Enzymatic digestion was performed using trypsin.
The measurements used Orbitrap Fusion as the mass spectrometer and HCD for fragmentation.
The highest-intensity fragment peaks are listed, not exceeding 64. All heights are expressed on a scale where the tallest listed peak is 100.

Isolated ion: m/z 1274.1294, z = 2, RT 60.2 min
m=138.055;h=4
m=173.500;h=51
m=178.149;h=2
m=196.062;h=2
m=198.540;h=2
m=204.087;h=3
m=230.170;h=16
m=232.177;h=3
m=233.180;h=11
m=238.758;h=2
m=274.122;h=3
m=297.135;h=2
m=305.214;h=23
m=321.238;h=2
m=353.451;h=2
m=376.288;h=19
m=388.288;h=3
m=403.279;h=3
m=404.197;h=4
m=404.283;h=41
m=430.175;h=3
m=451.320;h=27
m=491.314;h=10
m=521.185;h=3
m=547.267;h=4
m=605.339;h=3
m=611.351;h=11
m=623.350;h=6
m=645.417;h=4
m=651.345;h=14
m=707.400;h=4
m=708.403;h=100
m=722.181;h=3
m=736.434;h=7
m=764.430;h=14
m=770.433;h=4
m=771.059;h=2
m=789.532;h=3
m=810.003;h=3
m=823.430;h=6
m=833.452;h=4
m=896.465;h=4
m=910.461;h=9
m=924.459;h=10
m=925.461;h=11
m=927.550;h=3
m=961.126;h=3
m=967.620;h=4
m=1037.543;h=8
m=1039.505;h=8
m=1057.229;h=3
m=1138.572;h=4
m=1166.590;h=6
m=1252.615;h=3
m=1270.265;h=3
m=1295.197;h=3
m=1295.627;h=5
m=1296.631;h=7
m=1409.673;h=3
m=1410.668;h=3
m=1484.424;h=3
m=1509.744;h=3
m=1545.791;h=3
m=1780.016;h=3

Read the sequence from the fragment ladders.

The precursor at m/z 1274.1294 with charge 2+ has a neutral mass of 2546.244 Da.

y ladder (C-terminus first), start = water + proton (19.018):
y1 451.320: +432.302 = K(+304.21)
y2 611.351: +160.031 = C(+57.02)
y3 708.403: +97.052 = P
y4 823.430: +115.027 = D
y5 910.461: +87.031 = S
y6 1039.505: +129.044 = E
y7 1138.572: +99.067 = V
y8 1252.615: +114.043 = N
Final y -> MH+: 1294.64 = a gap, not read here

In the b series, reading runs from the N-terminus and begins at a proton (1.007):
b1 404.283: +403.276 = V with the terminal +304.21
b2 491.314: +87.031 = S
b3 651.345: +160.031 = C(+57.02)
b4 764.430: +113.085 = L/I
b5 924.459: +160.029 = C(+57.02)
b6 1037.543: +113.084 = L/I
b7 1166.590: +129.047 = E
b8 1295.627: +129.037 = E
b9 1409.673: +114.046 = N

So the match is (tmtpro)-VSC(cam)LC(cam)LEENVESDPC(cam)K(tmtpro), and its mass works out to 2546.231 Da. Note that the steps do not separate L from I.

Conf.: 0.90
Peak assignments:
- int. C(cam)L, 274.122
- intact tag, 305.214
- a(1), 376.288
- b(1), 404.283
- y(1), 451.320
- b(2), 491.314
- int. SC(cam)LC(cam), 521.185
- y(2), 611.351
- a(3), 623.350
- b(3), 651.345
- y(3), 708.403
- a(4), 736.434
- b(4), 764.430
- y(4), 823.430
- a(5), 896.465
- y(5), 910.461
- b(5), 924.459
- b(5) iso1, 925.461
- b(6), 1037.543
- y(6), 1039.505
- y(7), 1138.572
- b(7), 1166.590
- y(8), 1252.615
- b(8), 1295.627
- b(8) iso1, 1296.631
- b(9), 1409.673
- b(9) iso1, 1410.668